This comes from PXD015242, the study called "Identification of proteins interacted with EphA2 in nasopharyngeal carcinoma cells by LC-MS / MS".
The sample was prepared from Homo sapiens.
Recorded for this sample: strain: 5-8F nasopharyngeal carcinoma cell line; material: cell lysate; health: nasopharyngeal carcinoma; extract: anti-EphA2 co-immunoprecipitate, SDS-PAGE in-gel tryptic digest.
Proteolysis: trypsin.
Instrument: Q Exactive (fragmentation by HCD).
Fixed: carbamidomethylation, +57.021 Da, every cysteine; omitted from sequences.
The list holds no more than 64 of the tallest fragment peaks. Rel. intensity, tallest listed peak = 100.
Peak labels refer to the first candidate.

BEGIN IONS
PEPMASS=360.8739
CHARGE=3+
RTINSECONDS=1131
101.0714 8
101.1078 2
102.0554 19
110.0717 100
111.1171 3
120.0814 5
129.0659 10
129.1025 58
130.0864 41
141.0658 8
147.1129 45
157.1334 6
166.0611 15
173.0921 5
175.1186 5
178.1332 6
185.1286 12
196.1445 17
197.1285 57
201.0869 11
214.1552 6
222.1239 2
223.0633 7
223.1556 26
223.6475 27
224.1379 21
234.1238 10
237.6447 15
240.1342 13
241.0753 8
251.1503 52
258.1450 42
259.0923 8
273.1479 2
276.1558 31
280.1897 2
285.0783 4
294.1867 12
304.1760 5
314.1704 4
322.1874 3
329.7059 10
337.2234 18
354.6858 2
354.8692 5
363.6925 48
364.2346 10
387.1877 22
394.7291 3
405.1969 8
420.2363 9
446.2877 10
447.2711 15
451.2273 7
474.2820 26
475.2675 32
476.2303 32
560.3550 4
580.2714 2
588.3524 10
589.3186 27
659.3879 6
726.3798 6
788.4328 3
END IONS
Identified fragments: 147.1129 y1 +K, 276.1558 y2 +E, 405.1969 y3 +E, 476.2303 y4 +A, 589.3186 y5 +L, 726.3798 y6 +H, 363.6925 y6 2+, 420.2363 y7 2+ +L, 129.1025 y1-H2O, 130.0864 y1-NH3, 258.1450 y2-H2O, 387.1877 y3-H2O, 354.6858 y6-H2O 2+, 224.1379 b2-H2O, 337.2234 b3-H2O, 474.2820 b4-H2O, 475.2675 b4-NH3, 237.6447 b4-H2O 2+, 588.3524 b5-NH3, 294.1867 b5-H2O 2+, 659.3879 b6-NH3, 329.7059 b6-H2O 2+, 788.4328 b7-NH3, 101.0714 a1, 214.1552 a2, 354.8692 precursor-H2O 3+, 157.1334 int(LA-CO), 173.0921 int(AE-CO), 185.1286 int(LA), 201.0869 int(AE), 223.1556 int(LH-CO), 251.1503 int(LH), 259.0923 int(EE), 314.1704 int(LAE), 322.1874 int(HLA), 364.2346 int(LLH), 451.2273 int(HLAE), 101.1078 immonium K, 102.0554 immonium E, 110.0717 immonium H
Rank 1: QLLHLAEEK
Estimated probability: 99%
Lower-ranked matches: n/a
Modified residues: none
Error: +2.2 ppm
Share of listed intensity explained: 77%
Cleavages seen: 7 of 8
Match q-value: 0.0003
Order taken from the database: Q1-L2